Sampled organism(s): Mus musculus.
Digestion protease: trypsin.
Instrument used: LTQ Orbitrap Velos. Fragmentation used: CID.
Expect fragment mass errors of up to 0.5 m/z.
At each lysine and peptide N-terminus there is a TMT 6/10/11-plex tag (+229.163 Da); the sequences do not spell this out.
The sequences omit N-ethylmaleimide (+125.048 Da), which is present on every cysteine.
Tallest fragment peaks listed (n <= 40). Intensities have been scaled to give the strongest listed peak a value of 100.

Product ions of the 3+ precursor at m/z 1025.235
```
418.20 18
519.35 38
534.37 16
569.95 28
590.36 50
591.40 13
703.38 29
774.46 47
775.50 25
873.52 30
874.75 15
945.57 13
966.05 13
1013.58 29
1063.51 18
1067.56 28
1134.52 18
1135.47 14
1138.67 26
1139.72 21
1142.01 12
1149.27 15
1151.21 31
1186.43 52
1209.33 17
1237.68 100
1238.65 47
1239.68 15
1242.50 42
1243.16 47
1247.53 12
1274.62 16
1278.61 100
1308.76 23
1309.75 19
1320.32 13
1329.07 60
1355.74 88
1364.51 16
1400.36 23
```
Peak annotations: 418.20 [y4], 519.35 [y5 +T], 590.36 [y6 +A], 703.38 [y7 +L], 774.46 [y8 +A], 873.52 [y9 +V], 1274.62 [y13], 1067.56 [b8], 534.37 [b8^2], 1138.67 [b9 +A], 569.95 [b9^2], 1237.68 [b10 +V], 1308.76 [b11 +A], 1186.43 [b21^2], 1243.16 [b22^2 +L], 1278.61 [b23^2 +A], 1329.07 [b24^2 +T], 1364.51 [b25^2 +A], 1013.58 [y11-18], 591.40 [y6 13C], 1139.72 [b9 13C], 1238.65 [b10 13C], 1309.75 [b11 13C]
Sequences that fit:
- IAAQDLLLAVATDFQNESAVALATAATR | good, 90%
Chemical formula: C132[13C]4H226N35[15N]O44; Monoisotopic mass: 3072.6658 Da; Share of listed intensity explained: 69%; Cleavages seen: 12 of 27; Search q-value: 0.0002; Source protein: Importin-9 (Ipo9, Q91YE6); Organism: Mus musculus; Observed mass: 3072.683 Da; Order taken from the database: I1-L8, T12-Q15, N16-A19, A26-R28